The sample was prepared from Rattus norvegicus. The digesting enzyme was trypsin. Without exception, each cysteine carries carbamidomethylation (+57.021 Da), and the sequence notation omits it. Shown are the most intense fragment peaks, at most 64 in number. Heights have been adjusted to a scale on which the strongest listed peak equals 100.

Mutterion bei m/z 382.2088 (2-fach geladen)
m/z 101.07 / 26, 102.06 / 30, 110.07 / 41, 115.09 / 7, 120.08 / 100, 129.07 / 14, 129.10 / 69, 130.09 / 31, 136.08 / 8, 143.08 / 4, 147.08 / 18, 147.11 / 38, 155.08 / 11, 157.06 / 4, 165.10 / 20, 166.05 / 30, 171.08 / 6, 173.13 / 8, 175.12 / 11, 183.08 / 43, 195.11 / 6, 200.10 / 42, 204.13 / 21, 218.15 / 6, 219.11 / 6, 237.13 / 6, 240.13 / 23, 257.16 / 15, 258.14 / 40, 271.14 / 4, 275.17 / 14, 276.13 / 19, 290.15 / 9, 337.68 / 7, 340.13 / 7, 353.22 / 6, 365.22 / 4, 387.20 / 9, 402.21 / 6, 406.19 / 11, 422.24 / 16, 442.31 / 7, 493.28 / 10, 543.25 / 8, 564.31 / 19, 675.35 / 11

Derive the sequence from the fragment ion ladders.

Given a precursor m/z of 382.2088 and a charge of 2+, the neutral mass equals 762.403 Da.

The y ladder begins at 19.018 (water plus a proton) and is read from the C-terminus:
y1 147.11: +128.09 = K
y2 275.17: +128.06 = Q
y3 422.24: +147.07 = F
y4 493.28: +71.04 = A
y5 564.31: +71.03 = A
The last y ion falls 199.10 short of MH+, which corresponds to perhaps A + Q (order unknown)

b ions, from the N-terminus, starting at a proton (1.007):
b2 200.10: +199.09 = perhaps A + Q (order unknown)
b3 271.14: +71.04 = A

These steps get as far as [gap 199.09]AAFQK, leaving the gaps open.

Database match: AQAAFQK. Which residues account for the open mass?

199.09 = AQ (calculated 199.096)
The whole peptide comes to 762.402 Da, against 762.403 measured.

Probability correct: 0.99
Assigned peaks:
- 101.07: imm. Q
- 115.09: internal AA-CO
- 120.08: imm. F
- 129.10: y(1)-H2O
- 130.09: y(1)-NH3
- 143.08: internal AA
- 147.11: y(1)
- 183.08: b(2)-NH3
- 200.10: b(2)
- 219.11: internal AF
- 257.16: y(2)-H2O
- 258.14: y(2)-NH3
- 271.14: b(3)
- 275.17: y(2)
- 276.13: internal FQ
- 290.15: internal AAF
- 422.24: y(3)
- 493.28: y(4)
- 564.31: y(5)
- 675.35: y(6)-NH3